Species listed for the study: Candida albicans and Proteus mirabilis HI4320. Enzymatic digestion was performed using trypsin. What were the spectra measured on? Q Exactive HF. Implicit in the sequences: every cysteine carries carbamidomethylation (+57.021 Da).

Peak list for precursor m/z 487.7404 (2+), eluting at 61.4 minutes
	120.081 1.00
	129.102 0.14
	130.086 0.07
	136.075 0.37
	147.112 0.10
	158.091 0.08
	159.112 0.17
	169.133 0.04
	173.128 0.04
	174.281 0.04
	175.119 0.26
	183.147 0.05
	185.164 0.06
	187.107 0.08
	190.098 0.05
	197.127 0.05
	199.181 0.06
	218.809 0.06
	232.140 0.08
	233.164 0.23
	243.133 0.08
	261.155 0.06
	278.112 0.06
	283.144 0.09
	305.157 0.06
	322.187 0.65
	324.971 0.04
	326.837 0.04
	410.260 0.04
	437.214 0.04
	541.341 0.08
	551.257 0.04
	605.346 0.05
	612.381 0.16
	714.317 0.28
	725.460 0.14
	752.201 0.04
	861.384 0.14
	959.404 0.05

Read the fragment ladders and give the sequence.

For the precursor at m/z 487.7404 in charge state 2+, the neutral mass is 973.466 Da.

For the y series, read from the C-terminus and start from water plus a proton (19.018):
y1 175.119: +156.101 = R
y2 322.187: +147.068 = F
y3 437.214: +115.027 = D
y4 551.257: +114.043 = N
y5 714.317: +163.060 = Y
y6 861.384: +147.067 = F
Step from the final y ion to the whole peptide (MH+): 113.09 = L/I

The match is the peptide IFYNDFR. Its calculated mass is 973.466 Da. Caveat: nothing in these steps tells L from I.

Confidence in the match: 99%
Ions assigned: 120.081 [imm F], 136.075 [imm Y], 158.091 [y(1)-NH3], 175.119 [y(1)], 233.164 [a(2)], 278.112 [int(YN)], 305.157 [y(2)-NH3], 322.187 [y(2)], 437.214 [y(3)], 551.257 [y(4)], 714.317 [y(5)], 861.384 [y(6)]